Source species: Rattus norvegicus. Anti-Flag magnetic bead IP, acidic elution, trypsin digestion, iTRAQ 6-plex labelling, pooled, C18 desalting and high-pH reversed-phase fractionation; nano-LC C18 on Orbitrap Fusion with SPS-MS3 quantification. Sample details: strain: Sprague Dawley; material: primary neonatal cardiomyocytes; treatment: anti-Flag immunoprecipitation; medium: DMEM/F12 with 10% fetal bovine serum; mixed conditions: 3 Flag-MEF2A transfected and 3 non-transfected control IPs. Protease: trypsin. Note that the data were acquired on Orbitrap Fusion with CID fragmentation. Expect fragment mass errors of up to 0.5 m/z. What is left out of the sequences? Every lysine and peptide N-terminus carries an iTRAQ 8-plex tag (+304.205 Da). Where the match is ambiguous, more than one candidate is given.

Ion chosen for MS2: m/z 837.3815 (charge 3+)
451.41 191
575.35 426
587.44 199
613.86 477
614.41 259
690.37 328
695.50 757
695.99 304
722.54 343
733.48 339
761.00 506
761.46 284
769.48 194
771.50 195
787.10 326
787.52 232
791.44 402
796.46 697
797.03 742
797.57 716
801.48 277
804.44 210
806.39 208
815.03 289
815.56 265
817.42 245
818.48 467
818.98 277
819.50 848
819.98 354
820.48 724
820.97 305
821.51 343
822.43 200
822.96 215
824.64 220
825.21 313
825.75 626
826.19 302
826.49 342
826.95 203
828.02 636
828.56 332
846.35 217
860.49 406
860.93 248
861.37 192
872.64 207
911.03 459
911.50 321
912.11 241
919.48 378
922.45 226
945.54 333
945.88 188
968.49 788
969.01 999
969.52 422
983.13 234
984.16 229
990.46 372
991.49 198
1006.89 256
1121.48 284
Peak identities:
y5	575.35
y6 +D	690.37
y7 +T	791.44
y8 +Q	919.48
y9 +A	990.46
y10 +M	1121.48
b10²⁺	695.50
b11²⁺ +M	761.00
b12²⁺ +A	796.46
b13²⁺ +Q	860.49
b14²⁺ +T	911.03
b15²⁺ +D	968.49
b12-H2O²⁺	787.52
y9 isotope	991.49
Likeliest peptide: GHLDAELDAYMAQTDPETND
Match probability: 0.90
Chemical formula: C98[13C]7H160N27[15N]O41S
Matched intensity: 27%
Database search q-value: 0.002